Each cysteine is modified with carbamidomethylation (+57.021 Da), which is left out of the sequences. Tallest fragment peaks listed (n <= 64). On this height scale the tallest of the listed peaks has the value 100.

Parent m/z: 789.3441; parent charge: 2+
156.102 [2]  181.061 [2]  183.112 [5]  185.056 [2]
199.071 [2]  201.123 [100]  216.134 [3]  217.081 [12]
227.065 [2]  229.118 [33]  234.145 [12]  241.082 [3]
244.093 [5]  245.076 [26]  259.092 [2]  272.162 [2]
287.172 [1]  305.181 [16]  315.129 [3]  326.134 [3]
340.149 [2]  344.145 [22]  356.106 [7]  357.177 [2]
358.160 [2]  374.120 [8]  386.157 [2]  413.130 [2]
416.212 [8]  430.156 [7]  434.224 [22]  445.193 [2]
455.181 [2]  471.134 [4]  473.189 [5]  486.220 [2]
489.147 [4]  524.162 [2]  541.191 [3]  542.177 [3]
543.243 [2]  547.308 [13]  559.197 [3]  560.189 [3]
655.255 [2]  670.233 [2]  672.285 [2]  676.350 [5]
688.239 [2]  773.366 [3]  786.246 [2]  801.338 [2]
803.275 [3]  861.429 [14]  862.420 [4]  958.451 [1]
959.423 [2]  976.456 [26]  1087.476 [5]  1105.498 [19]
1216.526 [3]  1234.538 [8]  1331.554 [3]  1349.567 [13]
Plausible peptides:
- DLDEEDANEIEASK | 99%
Molecular formula: C63H100N16O31 | Share of listed intensity explained: 88% | Cleavages seen: 10 of 13 | Source protein: Succinate--CoA ligase [ADP-forming] subunit beta (sucC, Q1LR71) | Residues: 234-247
Annotation:
201.123 a2
216.134 y2-H2O
217.081 DE-CO internal
227.065 DE-H2O internal
229.118 b2
234.145 y2
241.082 EE-H2O internal
244.093 NE internal
245.076 DE internal
259.092 EE internal
287.172 y3-H2O
305.181 y3
315.129 ANE internal
326.134 b3-H2O
340.149 LDE-H2O internal
344.145 b3
356.106 DEE-H2O internal
357.177 NEI internal
358.160 LDE internal
374.120 DEE internal
416.212 y4-H2O
430.156 EDAN internal
434.224 y4
445.193 a4
455.181 b4-H2O
473.189 b4
486.220 NEIE internal
489.147 DEED internal
547.308 y5
676.350 y6
773.366 y7-NH3
861.429 y8
958.451 y9-H2O
959.423 y9-NH3
976.456 y9
1105.498 y10
1216.526 y11-H2O
1234.538 y11
1331.554 y12-H2O
1349.567 y12

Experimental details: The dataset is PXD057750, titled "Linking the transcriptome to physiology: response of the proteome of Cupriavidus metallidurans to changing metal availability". Source species: Cupriavidus metallidurans CH34. Recorded for this sample: medium: Tris-buffered mineral salt medium with sodium gluconate. The digest was prepared with trypsin. The fragmentation method was HCD, and the measurements were made on Orbitrap Exploris 480.